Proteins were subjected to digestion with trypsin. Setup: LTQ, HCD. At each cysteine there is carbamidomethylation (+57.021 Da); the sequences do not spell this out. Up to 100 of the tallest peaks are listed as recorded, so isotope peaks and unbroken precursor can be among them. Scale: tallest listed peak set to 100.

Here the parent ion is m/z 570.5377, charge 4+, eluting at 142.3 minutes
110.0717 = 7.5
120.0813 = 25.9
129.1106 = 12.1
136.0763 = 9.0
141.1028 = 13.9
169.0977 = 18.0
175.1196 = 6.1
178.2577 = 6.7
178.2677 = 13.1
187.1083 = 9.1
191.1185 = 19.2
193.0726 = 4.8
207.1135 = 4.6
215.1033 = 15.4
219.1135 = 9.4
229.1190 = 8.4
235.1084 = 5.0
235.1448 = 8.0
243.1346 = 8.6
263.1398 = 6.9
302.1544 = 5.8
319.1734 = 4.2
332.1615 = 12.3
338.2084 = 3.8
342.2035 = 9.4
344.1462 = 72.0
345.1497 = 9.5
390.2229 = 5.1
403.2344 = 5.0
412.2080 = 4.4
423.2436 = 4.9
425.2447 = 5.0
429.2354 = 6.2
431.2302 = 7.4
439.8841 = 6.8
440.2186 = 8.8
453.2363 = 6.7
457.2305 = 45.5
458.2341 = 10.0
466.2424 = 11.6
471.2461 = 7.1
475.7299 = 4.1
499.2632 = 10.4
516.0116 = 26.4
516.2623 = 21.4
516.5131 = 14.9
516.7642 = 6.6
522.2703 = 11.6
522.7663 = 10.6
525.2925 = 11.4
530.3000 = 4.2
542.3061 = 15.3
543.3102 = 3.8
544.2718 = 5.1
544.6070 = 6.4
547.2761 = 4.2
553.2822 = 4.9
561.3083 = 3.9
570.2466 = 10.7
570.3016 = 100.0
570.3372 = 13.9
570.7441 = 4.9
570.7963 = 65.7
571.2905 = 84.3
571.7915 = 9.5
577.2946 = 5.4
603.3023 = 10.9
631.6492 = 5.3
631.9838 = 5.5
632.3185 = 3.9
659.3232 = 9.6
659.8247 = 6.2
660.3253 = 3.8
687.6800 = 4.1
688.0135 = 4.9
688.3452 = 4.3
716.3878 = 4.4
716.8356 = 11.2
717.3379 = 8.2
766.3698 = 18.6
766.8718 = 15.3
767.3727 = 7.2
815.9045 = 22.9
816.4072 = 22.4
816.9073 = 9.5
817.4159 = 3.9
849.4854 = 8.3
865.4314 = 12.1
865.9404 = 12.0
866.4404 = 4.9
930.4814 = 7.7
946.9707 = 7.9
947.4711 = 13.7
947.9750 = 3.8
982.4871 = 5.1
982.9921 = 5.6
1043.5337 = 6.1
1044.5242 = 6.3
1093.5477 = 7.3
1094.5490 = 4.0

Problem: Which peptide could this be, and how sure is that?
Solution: {"FAPAYVVVDSHYDVLHFSGR": 0.99}

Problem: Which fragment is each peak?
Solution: {"110.0717": "imm(H)", "120.0813": "imm(F)", "136.0763": "imm(Y)", "175.1196": "y1", "191.1185": "a2", "219.1135": "b2", "302.1544": "y5^2", "319.1734": "y3", "332.1615": "int PAY", "431.2302": "int PAYV", "439.8841": "y11^3", "440.2186": "y11^3 isotope", "457.2305": "y8-NH3^2", "466.2424": "y4", "516.0116": "y18^4", "516.2623": "y18^4 isotope", "516.5131": "y18^4 2nd isotope", "516.7642": "y18^4 3rd isotope", "530.3000": "int PAYVV", "544.2718": "y14^3", "544.6070": "y14^3 isotope", "547.2761": "y9^2", "577.2946": "y15^3", "603.3023": "y5", "631.6492": "y16^3", "631.9838": "y16^3 isotope", "632.3185": "y16^3 2nd isotope", "659.3232": "y11^2", "659.8247": "y11^2 isotope", "660.3253": "y11^2 2nd isotope", "687.6800": "y18^3", "688.0135": "y18^3 isotope", "688.3452": "y18^3 2nd isotope", "716.3878": "y6", "716.8356": "y12^2", "717.3379": "y12^2 isotope", "766.3698": "y13^2", "766.8718": "y13^2 isotope", "767.3727": "y13^2 2nd isotope", "815.9045": "y14^2", "816.4072": "y14^2 isotope", "816.9073": "y14^2 2nd isotope", "817.4159": "y14^2 3rd isotope", "865.4314": "y15^2", "865.9404": "y15^2 isotope", "866.4404": "y15^2 2nd isotope", "930.4814": "y8", "946.9707": "y16^2", "947.4711": "y16^2 isotope", "947.9750": "y16^2 2nd isotope", "982.4871": "y17^2", "982.9921": "y17^2 isotope", "1093.5477": "y9", "1094.5490": "y9 isotope"}